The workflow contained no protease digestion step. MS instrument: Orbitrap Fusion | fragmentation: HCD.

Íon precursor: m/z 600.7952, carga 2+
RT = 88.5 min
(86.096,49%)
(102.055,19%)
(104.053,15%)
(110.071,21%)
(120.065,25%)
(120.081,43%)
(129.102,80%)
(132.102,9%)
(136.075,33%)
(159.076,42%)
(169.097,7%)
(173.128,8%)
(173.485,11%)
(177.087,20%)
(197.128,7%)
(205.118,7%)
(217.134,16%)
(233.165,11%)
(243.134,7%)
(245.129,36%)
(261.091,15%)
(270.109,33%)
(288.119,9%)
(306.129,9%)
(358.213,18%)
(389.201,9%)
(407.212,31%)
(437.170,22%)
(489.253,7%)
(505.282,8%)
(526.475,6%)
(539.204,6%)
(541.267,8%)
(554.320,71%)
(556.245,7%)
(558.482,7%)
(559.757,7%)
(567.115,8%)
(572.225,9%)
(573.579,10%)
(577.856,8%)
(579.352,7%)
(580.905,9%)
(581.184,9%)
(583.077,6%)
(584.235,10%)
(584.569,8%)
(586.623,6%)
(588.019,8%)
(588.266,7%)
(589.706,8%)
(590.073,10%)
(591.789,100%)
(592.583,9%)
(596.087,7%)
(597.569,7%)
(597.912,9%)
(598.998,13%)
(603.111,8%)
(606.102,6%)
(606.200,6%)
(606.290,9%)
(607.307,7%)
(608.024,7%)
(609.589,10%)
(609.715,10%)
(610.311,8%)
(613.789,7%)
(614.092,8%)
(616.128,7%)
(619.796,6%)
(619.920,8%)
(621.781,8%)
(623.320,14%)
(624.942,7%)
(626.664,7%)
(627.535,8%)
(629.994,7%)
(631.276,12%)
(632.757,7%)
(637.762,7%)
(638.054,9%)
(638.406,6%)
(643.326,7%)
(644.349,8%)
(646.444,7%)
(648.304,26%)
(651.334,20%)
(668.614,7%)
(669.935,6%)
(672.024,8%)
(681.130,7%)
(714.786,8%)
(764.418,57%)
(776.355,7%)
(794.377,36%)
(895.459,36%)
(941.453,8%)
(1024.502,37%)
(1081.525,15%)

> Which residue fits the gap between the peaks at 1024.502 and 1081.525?
A residue mass of 57.021, that of glycine (G), matches the observed gap of 57.023.

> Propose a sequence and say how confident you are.
KMFPFIMEGT
Est. probability: 0.99

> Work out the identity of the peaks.
120.065 y1 | 177.087 y2 | 306.129 y3 | 437.170 y4 | 794.377 y7 | 941.453 y8 | 407.212 b3 | 651.334 b5 | 764.418 b6 | 895.459 b7 | 1024.502 b8 | 1081.525 b9 | 541.267 b9^2+ | 102.055 y1-18 | 159.076 y2-18 | 288.119 y3-18 | 389.201 b3-18 | 591.789 precursor-18^2+ | 217.134 int. FP-28 | 245.129 int. FP | 261.091 int. ME | 358.213 int. PFI | 489.253 int. PFIM | 505.282 int. FPFI | 86.096 imm(L/I) | 104.053 imm(M) | 120.081 imm(F)

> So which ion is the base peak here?
Ion: precursor-18^2+. m/z: 591.789. Corresponds to the whole peptide after loss of water.

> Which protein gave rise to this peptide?
Cytoskeleton-associated protein 5 (CKAP5, Q14008), residues 1324 to 1333.